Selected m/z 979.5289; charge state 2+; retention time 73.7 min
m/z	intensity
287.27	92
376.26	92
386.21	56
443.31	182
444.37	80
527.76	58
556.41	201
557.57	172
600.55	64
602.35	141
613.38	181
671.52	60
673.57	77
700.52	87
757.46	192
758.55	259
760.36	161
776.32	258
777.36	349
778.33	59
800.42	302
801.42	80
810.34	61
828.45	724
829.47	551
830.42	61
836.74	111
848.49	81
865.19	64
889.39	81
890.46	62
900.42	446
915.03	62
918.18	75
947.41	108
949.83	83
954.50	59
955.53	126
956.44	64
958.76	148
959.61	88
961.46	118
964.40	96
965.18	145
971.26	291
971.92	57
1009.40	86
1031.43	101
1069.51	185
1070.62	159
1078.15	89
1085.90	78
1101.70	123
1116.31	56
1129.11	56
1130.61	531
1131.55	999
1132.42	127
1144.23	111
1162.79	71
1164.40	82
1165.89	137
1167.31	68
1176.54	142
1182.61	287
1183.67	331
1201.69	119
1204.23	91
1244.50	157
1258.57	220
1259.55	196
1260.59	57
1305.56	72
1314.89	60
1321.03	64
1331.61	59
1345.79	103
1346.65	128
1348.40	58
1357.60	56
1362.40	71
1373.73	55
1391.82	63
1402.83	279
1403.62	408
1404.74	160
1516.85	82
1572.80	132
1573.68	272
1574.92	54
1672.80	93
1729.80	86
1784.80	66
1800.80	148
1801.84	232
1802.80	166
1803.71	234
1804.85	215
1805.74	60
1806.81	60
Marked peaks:
mz,ion
828.45,b8
1130.61,y9
1182.61,b12
758.55,y14^2+
776.32,y5
1258.57,y11
556.41,b4
1259.55,y11 isotope
757.46,b7
1069.51,b11
443.31,b3
613.38,b5
1070.62,b11 isotope
1572.80,y15
1201.69,y10
1345.79,y12
287.27,b1
700.52,b6
889.39,y6
673.57,y12^2+
810.34,b8-18
954.50,a10
386.21,b2
Peptide candidates: {"[+229.1629]-GVGLGSGAPGSLPC[+125.0477]YLR": "99%"}
PTMs: a TMT 6/10/11-plex tag on the N-terminus and N-ethylmaleimide on C14
Monoisotopic mass: 1957.0294 Da
Mass error: +7.1 ppm
Explained intensity: 29%
Cleavages seen: 10 of 16
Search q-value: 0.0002
Protein: Progestin and adipoQ receptor family member 4 (Paqr4, Q9JJE4)
Measured neutral mass: 1957.043 Da

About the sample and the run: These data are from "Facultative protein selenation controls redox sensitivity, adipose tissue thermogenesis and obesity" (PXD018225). The sample was sourced from Mus musculus. Enzyme: trypsin. Which instrument and fragmentation? LTQ Orbitrap Velos and CID. Low-resolution MS/MS; allow 0.5 m/z on fragment masses.